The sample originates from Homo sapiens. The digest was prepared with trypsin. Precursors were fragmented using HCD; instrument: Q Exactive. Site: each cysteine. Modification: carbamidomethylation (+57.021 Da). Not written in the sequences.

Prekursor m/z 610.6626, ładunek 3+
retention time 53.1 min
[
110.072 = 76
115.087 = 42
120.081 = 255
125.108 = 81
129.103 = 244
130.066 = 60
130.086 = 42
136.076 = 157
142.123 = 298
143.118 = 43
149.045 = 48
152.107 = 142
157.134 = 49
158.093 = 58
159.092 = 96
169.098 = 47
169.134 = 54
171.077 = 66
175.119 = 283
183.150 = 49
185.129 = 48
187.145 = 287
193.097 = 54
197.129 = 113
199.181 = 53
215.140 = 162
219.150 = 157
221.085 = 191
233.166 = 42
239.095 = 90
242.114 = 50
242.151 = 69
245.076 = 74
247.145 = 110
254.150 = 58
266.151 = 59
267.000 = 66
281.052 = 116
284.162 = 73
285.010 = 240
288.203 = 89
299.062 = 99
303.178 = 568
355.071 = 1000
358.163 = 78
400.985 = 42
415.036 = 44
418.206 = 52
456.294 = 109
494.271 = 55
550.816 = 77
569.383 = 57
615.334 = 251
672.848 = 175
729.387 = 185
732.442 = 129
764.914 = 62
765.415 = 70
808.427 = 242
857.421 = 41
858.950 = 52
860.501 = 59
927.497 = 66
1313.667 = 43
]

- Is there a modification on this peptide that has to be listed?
  No, nothing to report.

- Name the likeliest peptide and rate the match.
  LTSALDELLQATRDAGR [0.99]

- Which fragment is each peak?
  y1-17	158.093
y1	175.119
a2	187.145
b2-18	197.129
b2	215.140
b3-18	284.162
y3	303.178
int LDE	358.163
y4	418.206
y9^2+	494.271
y10^2+	550.816
y11^2+	615.334
y12^2+	672.848
y13^2+	729.387
y14^2+	764.914
y14^2+ M+1	765.415
y15^2+	808.427
y8-17	857.421
y16^2+	858.950

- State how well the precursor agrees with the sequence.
  The theoretical value, m/z 610.6620, yields a relative error of +0.9 ppm.

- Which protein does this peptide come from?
  Pentraxin-related protein PTX3 (PTX3, P26022), residues 113 to 129.